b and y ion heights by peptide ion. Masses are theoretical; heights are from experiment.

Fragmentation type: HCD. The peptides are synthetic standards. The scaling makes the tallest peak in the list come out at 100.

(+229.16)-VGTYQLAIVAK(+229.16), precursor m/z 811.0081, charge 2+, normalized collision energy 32
329.24,68 [b1]
376.28,73 [y1]
386.26,22 [b2]
447.31,94 [y2]
487.31,40 [b3]
546.38,88 [y3]
650.37,42 [b4]
659.47,54 [y4]
730.50,79 [y5]
778.43,84 [b5]
843.59,46 [y6]
891.51,65 [b6]
962.55,100 [b7]
971.65,33 [y7]
1075.63,76 [b8]
1134.71,23 [y8]
1174.70,59 [b9]
1235.76,9 [y9]
1245.74,28 [b10]
1292.78,56 [y10]

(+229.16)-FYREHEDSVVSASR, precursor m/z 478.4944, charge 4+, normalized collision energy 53
175.12,100 [y1]
262.15,22 [y2]
333.19,22 [y3]
348.71,22 [b3^2]
377.24,31 [b1]
413.23,13 [b4^2]
420.22,97 [y4]
481.76,16 [b5^2]
519.29,26 [y5]
540.30,15 [b2]
546.28,11 [b6^2]
603.79,28 [b7^2]
825.45,3 [b4]

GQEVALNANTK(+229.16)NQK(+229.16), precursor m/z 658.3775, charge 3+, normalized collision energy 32
186.09,32 [b2]
315.13,31 [b3]
376.28,19 [y1]
414.20,7 [b4]
485.24,4 [b5]
488.32,5 [y4^2]
504.33,5 [y2]
538.85,9 [y5^2]
595.87,19 [y6^2]
618.38,13 [y3]
631.39,28 [y7^2]
688.41,76 [y8^2]
744.95,72 [y9^2]
780.47,100 [y10^2]
830.00,36 [y11^2]
894.52,32 [y12^2]

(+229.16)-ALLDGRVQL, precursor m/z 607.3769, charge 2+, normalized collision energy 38
132.10,3 [y1]
260.16,6 [y2]
301.21,38 [b1]
359.23,2 [y3]
414.29,32 [b2]
428.27,26 [b6^2]
477.80,5 [b7^2]
515.33,2 [y4]
527.38,31 [b3]
541.83,16 [b8^2]
572.35,100 [y5]
642.40,64 [b4]
687.38,32 [y6]
699.42,6 [b5]
800.46,18 [y7]
913.55,12 [y8]

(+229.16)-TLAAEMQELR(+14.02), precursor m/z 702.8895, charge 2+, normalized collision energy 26
189.13,34 [y1]
302.22,100 [y2]
331.22,30 [b1]
444.30,26 [b2]
515.34,24 [b3]
586.38,17 [b4]
690.36,22 [y5]
715.42,39 [b5]
819.40,10 [y6]
846.46,17 [b6]
890.44,17 [y7]
961.48,21 [y8]
974.52,9 [b7]
1074.56,19 [y9]
1103.56,52 [b8]
1216.64,16 [b9]

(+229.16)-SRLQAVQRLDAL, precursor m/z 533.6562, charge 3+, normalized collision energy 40
132.10,100 [y1]
203.14,33 [y2]
237.16,44 [b2^2]
317.20,15 [b1]
357.73,30 [b4^2]
393.25,59 [b5^2]
442.78,100 [b6^2]
473.30,48 [b2]
506.81,96 [b7^2]
586.39,41 [b3]
715.41,59 [y6]
814.48,52 [y7]
885.52,48 [y8]
1013.57,19 [y9]

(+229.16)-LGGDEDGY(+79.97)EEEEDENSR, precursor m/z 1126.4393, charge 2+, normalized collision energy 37
175.12,33 [y1]
262.15,17 [y2]
343.25,50 [b1]
376.19,33 [y3]
400.28,24 [b2]
457.30,12 [b3]
505.24,100 [y4]
572.32,83 [b4]
620.26,31 [y5]
701.37,19 [b5]
749.31,23 [y6]
816.39,87 [b6]
873.42,17 [b7]
878.35,17 [y7]
1007.39,17 [y8]
1116.44,15 [b8]
1136.43,5 [y9]
1245.49,8 [b9]
1374.53,9 [b10]
1436.48,39 [y11]
1503.57,5 [b11]
1680.55,7 [y13]
1747.64,5 [b13]
1909.62,5 [y16]

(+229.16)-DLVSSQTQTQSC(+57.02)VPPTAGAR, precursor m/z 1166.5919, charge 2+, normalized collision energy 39
175.12,15 [y1]
246.16,2 [y2]
303.18,7 [y3]
345.20,75 [b1]
374.21,9 [y4]
458.28,66 [b2]
475.26,3 [y5]
557.35,49 [b3]
572.32,14 [y6]
644.38,23 [b4]
669.37,100 [y7]
731.41,10 [b5]
768.44,9 [y8]
859.47,16 [b6]
928.47,6 [y9]
960.52,10 [b7]
1015.50,11 [y10]
1088.58,8 [b8]
1143.56,5 [y11]
1189.63,4 [b9]
1244.61,8 [y12]
1317.68,3 [b10]
1372.66,4 [y13]
1404.72,2 [b11]
1473.71,9 [y14]
1564.75,3 [b12]
1601.77,2 [y15]
1663.82,3 [b13]
1688.80,3 [y16]
1775.83,5 [y17]
1874.90,1 [y18]

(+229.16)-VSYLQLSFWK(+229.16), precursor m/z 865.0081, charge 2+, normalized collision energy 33
329.24,100 [b1]
376.28,89 [y1]
416.27,58 [b2]
562.36,66 [y2]
579.33,68 [b3]
692.42,65 [b4]
709.42,53 [y3]
796.46,91 [y4]
820.48,84 [b5]
909.54,59 [y5]
933.56,57 [b6]
1020.59,50 [b7]
1037.60,42 [y6]
1150.68,41 [y7]
1167.66,21 [b8]
1313.75,12 [y8]
1353.74,13 [b9]
1400.78,52 [y9]

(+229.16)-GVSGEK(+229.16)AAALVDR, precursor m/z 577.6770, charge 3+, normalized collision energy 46
175.12,100 [y1]
287.19,24 [b1]
290.15,6 [y2]
386.26,16 [b2]
389.21,5 [y3]
473.29,9 [b3]
502.30,7 [y4]
508.81,22 [b6^2]
530.31,19 [b4]
536.84,3 [y8^2]
544.33,32 [b7^2]
573.34,9 [y5]
579.85,45 [b8^2]
601.36,15 [y9^2]
615.37,29 [b9^2]
629.87,3 [y10^2]
644.37,9 [y6]
659.36,17 [b5]
671.91,5 [b10^2]
673.39,5 [y11^2]
715.41,11 [y7]
778.96,4 [b12^2]
1158.69,2 [b8]
1345.76,3 [y11]

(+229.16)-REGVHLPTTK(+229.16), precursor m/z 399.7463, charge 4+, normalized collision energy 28
239.17,1 [y2^2]
270.16,3 [b5^3]
307.85,2 [b6^3]
336.21,2 [b4^2]
338.22,24 [y4^2]
340.20,2 [b7^3]
373.89,2 [b8^3]
376.28,14 [y1]
404.24,6 [y9^3]
404.73,100 [b5^2]
461.28,58 [b6^2]
477.32,28 [y2]
578.37,14 [y3]
675.42,7 [y4]
808.46,2 [b5]

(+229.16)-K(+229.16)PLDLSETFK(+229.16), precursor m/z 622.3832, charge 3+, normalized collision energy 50
294.22,21 [b1^2]
342.74,6 [b2^2]
376.28,51 [y1]
399.29,10 [b3^2]
456.80,100 [b4^2]
513.34,7 [b5^2]
523.34,28 [y2]
556.86,7 [b6^2]
587.43,36 [b1]
621.38,2 [b7^2]
624.39,19 [y3]
684.48,3 [b2]
753.43,6 [y4]
797.56,2 [b3]
840.47,8 [y5]
912.59,14 [b4]
953.55,4 [y6]
1025.68,2 [b5]
1068.58,2 [y7]
1278.71,2 [y9]

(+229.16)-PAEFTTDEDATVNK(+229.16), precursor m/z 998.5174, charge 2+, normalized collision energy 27
376.28,53 [y1]
398.26,33 [b2]
490.32,61 [y2]
527.30,64 [b3]
589.39,27 [y3]
674.37,34 [b4]
690.43,20 [y4]
761.47,100 [y5]
775.42,29 [b5]
876.50,27 [y6]
991.49,63 [b7]
1005.54,50 [y7]
1120.54,24 [b8]
1221.62,15 [y9]
1235.56,46 [b9]
1306.60,8 [b10]
1322.66,13 [y10]
1407.65,8 [b11]
1469.73,15 [y11]
1506.72,7 [b12]
1598.77,8 [y12]

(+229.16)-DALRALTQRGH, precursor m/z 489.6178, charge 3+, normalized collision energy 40
156.08,100 [y1]
213.10,19 [y2]
299.66,3 [y5^2]
343.21,22 [b4^2]
345.20,45 [b1]
369.20,3 [y3]
378.73,6 [b5^2]
416.23,40 [b2]
435.27,7 [b6^2]
485.80,12 [b7^2]
497.26,7 [y4]
526.31,2 [y9^2]
529.32,21 [b3]
549.83,15 [b8^2]
561.83,16 [y10^2]
598.31,17 [y5]
711.39,6 [y6]
782.43,12 [y7]